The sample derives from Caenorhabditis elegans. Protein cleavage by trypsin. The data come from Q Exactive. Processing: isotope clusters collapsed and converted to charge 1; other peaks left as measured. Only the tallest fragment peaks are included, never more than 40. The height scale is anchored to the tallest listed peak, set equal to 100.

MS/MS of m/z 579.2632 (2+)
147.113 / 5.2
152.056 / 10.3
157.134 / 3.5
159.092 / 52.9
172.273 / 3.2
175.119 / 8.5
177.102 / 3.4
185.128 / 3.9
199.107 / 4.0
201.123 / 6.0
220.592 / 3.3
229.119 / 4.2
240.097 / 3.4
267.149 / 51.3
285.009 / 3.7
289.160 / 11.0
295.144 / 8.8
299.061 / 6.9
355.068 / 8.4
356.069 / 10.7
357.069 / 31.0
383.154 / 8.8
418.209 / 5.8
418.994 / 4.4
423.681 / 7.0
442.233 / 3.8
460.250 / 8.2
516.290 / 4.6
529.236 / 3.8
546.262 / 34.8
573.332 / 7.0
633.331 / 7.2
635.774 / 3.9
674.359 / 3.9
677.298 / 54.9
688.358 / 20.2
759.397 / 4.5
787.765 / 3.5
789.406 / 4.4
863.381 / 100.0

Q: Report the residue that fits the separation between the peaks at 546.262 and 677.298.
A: The peaks are 131.036 apart, matching methionine (M) with residue mass 131.040.

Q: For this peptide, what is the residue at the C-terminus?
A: R = arginine.

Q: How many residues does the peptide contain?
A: A total of 8 residues.

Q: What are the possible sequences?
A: FFWMQENR, probability 99%

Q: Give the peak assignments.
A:
  863.381 y6
  677.298 y5
  159.092 imm. W
  267.149 a2
  546.262 y4
  289.160 y2
  295.144 b2
  175.119 y1
  423.681 y6-NH3 2+
  418.209 y3
  529.236 y4-NH3

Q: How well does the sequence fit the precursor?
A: The m/z should be 579.2635 in theory, so the error is -0.5 ppm.

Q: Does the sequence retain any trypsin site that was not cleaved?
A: None were missed.